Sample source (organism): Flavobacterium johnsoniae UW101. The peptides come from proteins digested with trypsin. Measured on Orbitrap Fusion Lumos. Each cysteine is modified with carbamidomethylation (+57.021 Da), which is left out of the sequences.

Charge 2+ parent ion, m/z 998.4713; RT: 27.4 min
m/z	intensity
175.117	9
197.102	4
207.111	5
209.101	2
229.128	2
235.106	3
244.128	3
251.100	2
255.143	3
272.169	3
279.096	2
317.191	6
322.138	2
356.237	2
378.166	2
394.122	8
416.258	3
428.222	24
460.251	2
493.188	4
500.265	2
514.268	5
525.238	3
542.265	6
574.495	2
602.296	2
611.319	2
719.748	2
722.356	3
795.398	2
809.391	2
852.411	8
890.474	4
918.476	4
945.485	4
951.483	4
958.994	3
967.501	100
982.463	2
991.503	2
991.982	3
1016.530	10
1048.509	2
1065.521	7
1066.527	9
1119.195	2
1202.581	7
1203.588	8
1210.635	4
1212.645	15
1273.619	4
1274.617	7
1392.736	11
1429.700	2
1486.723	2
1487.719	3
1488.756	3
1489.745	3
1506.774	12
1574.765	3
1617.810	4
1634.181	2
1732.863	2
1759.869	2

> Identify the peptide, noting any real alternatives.
SFSTSGGVAHNVGTSFSTPR, probability 99%

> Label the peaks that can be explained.
mz,ion
175.117,y1
272.169,y2
460.251,y4
795.398,y7
852.411,y8
951.483,y9
1065.521,y10
1202.581,y11
1273.619,y12
1429.700,y14
1486.723,y15
235.106,b2
322.138,b3
255.143,y2-NH3
1048.509,y10-NH3
207.111,a2
1066.527,y10 13C
1203.588,y11 13C
1487.719,y15 13C

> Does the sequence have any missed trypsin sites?
No missed cleavages.